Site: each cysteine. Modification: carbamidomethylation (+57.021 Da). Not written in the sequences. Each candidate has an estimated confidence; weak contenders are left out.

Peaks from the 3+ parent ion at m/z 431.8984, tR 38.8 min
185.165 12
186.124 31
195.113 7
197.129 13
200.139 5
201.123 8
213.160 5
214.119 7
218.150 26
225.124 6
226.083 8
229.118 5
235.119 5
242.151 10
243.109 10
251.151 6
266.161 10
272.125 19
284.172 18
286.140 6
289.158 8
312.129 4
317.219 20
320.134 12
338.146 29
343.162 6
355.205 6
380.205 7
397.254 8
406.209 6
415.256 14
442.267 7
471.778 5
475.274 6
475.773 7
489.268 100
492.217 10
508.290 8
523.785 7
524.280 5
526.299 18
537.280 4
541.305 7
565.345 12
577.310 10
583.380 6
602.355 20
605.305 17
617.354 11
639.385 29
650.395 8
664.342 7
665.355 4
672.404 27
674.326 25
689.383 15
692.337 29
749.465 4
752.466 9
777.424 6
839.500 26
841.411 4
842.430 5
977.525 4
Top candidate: GE[Methyl]HPGLSIGDVAK (prob. 0.85) / something unlisted (prob. 0.15)
Calculated mass: 1292.6725 Da; Error: +0.7 ppm; Bond coverage: 7 of 12; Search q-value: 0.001; Observed mass: 1292.673 Da
Matched peaks:
mz,ion
489.268,y5
692.337,b7
338.146,b3
218.150,y2
674.326,b7-H2O
317.219,y3
602.355,y6
272.125,int(GDV)
605.305,b6
689.383,y7
320.134,b3-H2O
577.310,a6
492.217,b5
201.123,y2-NH3
664.342,a7
343.162,int(GDVA)
286.140,int(IGD)
200.139,y2-H2O

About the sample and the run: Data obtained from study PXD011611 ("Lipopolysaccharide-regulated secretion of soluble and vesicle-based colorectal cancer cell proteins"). Sample organism: Homo sapiens. Experimental condition: health: colorectal cancer. The protease used was trypsin. Acquisition details: instrument Q Exactive, fragmentation HCD.